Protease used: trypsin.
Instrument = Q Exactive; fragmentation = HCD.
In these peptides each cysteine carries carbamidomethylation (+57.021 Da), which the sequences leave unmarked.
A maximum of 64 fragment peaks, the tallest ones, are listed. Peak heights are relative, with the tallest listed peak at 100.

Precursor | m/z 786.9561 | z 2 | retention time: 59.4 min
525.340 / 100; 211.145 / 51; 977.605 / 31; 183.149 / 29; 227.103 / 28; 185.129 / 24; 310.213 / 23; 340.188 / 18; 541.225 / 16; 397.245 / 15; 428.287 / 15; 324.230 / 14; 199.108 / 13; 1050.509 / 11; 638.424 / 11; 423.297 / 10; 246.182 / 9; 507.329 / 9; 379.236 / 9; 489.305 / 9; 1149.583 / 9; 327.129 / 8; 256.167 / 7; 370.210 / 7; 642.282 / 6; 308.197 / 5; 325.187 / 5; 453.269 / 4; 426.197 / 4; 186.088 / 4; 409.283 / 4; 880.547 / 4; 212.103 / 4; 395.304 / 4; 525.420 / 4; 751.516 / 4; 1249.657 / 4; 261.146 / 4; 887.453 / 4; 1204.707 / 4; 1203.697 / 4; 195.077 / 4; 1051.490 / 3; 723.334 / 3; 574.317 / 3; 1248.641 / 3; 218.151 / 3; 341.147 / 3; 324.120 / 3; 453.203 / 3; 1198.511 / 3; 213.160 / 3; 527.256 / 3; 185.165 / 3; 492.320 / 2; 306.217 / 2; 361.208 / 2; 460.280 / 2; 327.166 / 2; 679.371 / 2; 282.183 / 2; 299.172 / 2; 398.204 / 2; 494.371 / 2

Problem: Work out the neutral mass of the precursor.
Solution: The neutral mass is 1571.898 Da, from (m/z − 1.00728) × 2.

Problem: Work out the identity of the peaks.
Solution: y2 +AK = 218.151 | y4 +PL = 428.287 | y5 +P = 525.340 | y6 +L = 638.424 | y7 +I = 751.516 | y8 +E = 880.547 | y9 +P = 977.605 | y9++ = 489.305 | y11 +PE = 1203.697 | b2 +AL = 185.129 | b3 +A = 256.167 | b4 +N = 370.210 | internal PLA = 282.183 | internal LAN = 299.172 | internal LPP = 308.197 | internal ILP = 324.230 | internal PEI = 340.188 | internal NPE = 341.147 | internal PPLA = 379.236 | internal PEIL = 453.269 | internal PEPEIL = 679.371 | y11 isotope = 1204.707

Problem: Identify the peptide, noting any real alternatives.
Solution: ALANPEPEILPPLAK, firm, 99%

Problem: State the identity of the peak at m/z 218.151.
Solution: m/z 218.151 is labelled y2, which refers to the last 2 residues (AK), charge 1+.

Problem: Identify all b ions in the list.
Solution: b2, b3 and b4.

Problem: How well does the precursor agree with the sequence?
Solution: m/z (calc) = 786.9534; error = +3.4 ppm.

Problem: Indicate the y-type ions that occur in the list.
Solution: y2, y4, y5, y6, y7, y8, y9 and y11.